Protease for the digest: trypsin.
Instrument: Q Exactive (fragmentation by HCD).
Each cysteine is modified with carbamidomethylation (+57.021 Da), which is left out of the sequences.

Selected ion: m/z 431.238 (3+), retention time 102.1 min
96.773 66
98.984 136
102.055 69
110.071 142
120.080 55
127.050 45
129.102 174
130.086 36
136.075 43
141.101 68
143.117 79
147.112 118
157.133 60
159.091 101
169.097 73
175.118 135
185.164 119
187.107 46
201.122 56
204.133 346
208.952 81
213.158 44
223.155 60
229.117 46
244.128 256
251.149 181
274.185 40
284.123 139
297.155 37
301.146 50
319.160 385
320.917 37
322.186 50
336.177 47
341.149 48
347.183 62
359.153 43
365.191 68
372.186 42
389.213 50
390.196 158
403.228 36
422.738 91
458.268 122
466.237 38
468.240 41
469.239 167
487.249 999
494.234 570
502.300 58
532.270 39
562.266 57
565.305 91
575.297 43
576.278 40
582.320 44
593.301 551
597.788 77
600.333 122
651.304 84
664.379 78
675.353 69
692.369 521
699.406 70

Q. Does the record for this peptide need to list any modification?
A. Yes. Mods: deamidation on N10.

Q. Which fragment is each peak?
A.
147.112  y1
204.133  y2
319.160  y3
390.196  y4
487.249  y5
244.128  y5^2
600.333  y6
699.406  y7
251.149  b2
365.191  b3
494.234  b4
593.301  b5
297.155  b5^2
692.369  b6
403.228  b7^2
129.102  y1-H2O
130.086  y1-NH3
187.107  y2-NH3
301.146  y3-H2O
372.186  y4-H2O
347.183  b3-H2O
576.278  b5-NH3
223.155  a2
466.237  a4
565.305  a5
664.379  a6
141.101  int. PA-CO
169.097  int. PA
185.164  int. VI-CO
201.122  int. EV-CO
213.158  int. VI
229.117  int. EV
284.123  int. PAN[+0.9840]
102.055  immonium E
110.071  immonium H

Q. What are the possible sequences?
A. HLNEVVIPAN[+0.9840]GK
Confidence: very high
Lower-ranked matches: -

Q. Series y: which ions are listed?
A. y1, y2, y3, y4, y5, y6 and y7.